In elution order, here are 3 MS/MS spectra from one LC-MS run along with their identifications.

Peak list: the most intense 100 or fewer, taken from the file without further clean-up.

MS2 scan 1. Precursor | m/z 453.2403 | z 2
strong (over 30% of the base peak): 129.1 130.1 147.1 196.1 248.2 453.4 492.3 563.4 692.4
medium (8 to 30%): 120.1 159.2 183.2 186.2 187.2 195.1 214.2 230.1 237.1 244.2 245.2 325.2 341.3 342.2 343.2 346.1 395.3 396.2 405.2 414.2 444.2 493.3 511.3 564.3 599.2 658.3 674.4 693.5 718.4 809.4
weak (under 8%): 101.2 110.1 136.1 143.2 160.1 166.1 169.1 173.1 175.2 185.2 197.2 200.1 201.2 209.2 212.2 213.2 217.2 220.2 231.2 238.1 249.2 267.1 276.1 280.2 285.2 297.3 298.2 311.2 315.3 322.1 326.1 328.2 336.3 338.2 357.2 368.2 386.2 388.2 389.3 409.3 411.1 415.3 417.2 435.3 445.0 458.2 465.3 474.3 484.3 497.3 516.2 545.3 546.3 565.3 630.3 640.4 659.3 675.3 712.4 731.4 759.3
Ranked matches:
#1 [Formyl]-GKEAPFTK, 90%
Fragment annotation:
- 147.1: y1+
- 248.2: y2+
- 395.3: y3+
- 492.3: y4+
- 563.4: y5+
- 692.4: y6+
- 214.2: b2+
- 343.2: b3+
- 414.2: b4+
- 511.3: b5+
- 658.3: b6+
- 759.3: b7+
- 129.1: y1-H2O+
- 474.3: y4-H2O+
- 545.3: y5-H2O+
- 674.4: y6-H2O+
- 196.1: b2-H2O+
- 325.2: b3-H2O+
- 396.2: b4-H2O+
- 640.4: b6-H2O+
- 186.2: a2+
- 315.3: a3+
- 630.3: a6+
- 444.2: precursor-H2O++
- 120.1: immonium F
- 415.3: b4+ 13C
- 564.3: y5+ 13C
- 659.3: b6+ 13C
- 693.5: y6+ 13C

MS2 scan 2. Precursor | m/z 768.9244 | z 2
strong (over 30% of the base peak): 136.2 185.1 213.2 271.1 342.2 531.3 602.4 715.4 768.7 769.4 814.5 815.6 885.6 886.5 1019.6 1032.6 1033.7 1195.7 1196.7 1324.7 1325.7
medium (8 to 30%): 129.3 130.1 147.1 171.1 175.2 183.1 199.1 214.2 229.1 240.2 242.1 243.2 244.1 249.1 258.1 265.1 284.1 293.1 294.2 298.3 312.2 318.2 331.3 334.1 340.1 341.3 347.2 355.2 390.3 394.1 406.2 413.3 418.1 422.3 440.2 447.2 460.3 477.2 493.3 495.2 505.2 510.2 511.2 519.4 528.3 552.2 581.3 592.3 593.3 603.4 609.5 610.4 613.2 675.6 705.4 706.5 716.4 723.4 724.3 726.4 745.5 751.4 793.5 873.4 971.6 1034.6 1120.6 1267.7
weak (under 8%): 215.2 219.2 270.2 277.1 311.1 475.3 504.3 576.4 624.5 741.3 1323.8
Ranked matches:
#1 VIQ[Deamidated]YFAVIAAIGDR, 98%
Fragment annotation:
- 175.2: y1+
- 347.2: y3+
- 460.3: y4+
- 531.3: y5+
- 602.4: y6+
- 715.4: y7+
- 814.5: y8+
- 885.6: y9+
- 1032.6: y10+
- 1195.7: y11+
- 1324.7: y12+
- 213.2: b2+
- 342.2: b3+
- 505.2: b4+
- 723.4: b6+
- 705.4: b6-H2O+
- 185.1: a2+
- 477.2: a4+
- 624.5: a5+
- 136.2: immonium Y
- 603.4: y6+ 13C
- 716.4: y7+ 13C
- 724.3: b6+ 13C
- 815.6: y8+ 13C
- 886.5: y9+ 13C
- 1033.7: y10+ 13C
- 1196.7: y11+ 13C
- 1325.7: y12+ 13C

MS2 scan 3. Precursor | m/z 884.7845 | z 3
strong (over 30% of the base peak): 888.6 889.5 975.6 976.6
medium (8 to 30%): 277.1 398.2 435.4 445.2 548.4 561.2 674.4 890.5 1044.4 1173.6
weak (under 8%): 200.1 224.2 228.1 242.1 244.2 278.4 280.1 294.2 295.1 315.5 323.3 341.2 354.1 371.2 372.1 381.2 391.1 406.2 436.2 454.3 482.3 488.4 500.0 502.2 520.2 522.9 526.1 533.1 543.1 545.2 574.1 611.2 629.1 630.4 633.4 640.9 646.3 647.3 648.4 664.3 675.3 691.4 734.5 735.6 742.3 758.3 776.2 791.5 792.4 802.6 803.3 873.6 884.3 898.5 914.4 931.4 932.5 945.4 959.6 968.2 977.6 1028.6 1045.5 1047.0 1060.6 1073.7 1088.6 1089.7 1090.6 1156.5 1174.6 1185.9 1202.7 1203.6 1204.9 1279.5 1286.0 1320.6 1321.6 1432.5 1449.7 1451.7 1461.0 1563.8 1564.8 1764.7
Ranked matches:
#1 GPNEYIQEIEFENLSPGSVIIFR at M+1, 85%
Fragment annotation:
- 435.4: y3+
- 548.4: y4+
- 734.5: y6+
- 791.5: y7+
- 888.6: y8+
- 445.2: y8++
- 975.6: y9+
- 1088.6: y10+
- 1202.7: y11+
- 398.2: b4+
- 561.2: b5+
- 674.4: b6+
- 931.4: b8+
- 1044.4: b9+
- 1173.6: b10+
- 1320.6: b11+
- 1449.7: b12+
- 1563.8: b13+
- 959.6: b17++
- 914.4: b8-NH3+
- 675.3: b6+ 13C
- 735.6: y6+ 13C
- 889.5: y8+ 13C
- 932.5: b8+ 13C
- 976.6: y9+ 13C
- 1045.5: b9+ 13C
- 1174.6: b10+ 13C
- 1564.8: b13+ 13C

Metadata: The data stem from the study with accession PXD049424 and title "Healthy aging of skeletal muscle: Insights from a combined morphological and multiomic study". Species sampled: Homo sapiens. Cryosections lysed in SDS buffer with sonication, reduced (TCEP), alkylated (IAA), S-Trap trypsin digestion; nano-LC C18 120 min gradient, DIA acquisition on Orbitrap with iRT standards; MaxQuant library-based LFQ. Sample conditions: material: skeletal muscle biopsy; clinical group: healthy (no neuromuscular disorder); extract: whole tissue protein lysate, tryptic digest. The peptides result from digestion with trypsin. The spectra come from Orbitrap Fusion Lumos, and fragmentation was by HCD. MS2 resolution: low (0.5 m/z tolerance).